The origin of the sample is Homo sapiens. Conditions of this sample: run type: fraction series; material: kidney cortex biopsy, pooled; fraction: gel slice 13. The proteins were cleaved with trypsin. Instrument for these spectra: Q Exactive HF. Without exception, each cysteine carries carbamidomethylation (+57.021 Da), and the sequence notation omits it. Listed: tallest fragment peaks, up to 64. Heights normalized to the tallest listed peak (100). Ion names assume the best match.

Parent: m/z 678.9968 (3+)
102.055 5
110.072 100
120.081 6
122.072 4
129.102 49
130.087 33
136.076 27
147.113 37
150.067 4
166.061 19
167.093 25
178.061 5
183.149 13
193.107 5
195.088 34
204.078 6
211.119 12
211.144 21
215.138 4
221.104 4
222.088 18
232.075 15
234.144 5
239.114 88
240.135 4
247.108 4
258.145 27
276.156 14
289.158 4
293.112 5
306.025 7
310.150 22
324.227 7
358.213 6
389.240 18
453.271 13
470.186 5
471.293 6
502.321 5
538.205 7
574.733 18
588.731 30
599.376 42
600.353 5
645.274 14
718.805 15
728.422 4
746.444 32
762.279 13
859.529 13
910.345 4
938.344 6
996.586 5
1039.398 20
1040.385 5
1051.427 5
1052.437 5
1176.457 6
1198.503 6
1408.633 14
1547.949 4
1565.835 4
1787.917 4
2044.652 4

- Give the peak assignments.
  147.113: y1 +K, 276.156: y2 +E, 389.240: y3 +L, 502.321: y4 +L, 599.376: y5 +P, 746.444: y6 +F, 859.529: y7 +I, 996.586: y8 +H, 239.114: b2 +TH, 310.150: b3 +A, 470.186: b4 +C, 1039.398: b8, 1176.457: b9 +H, 588.731: b9(2+), 645.274: b10(2+) +I, 718.805: b11(2+) +F, 129.102: y1-H2O, 130.087: y1-NH3, 258.145: y2-H2O, 221.104: b2-H2O, 211.119: a2, 183.149: int. PL-CO, 204.078: int. AC-CO, 211.144: int. PL, 232.075: int. AC, 293.112: int. YE, 324.227: int. PLL, 358.213: int. IFP, 453.271: int. PLLE, 102.055: imm(E), 110.072: imm(H), 120.081: imm(F), 136.076: imm(Y)

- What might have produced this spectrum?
  * THACYEYNHIFPLLEK [firm]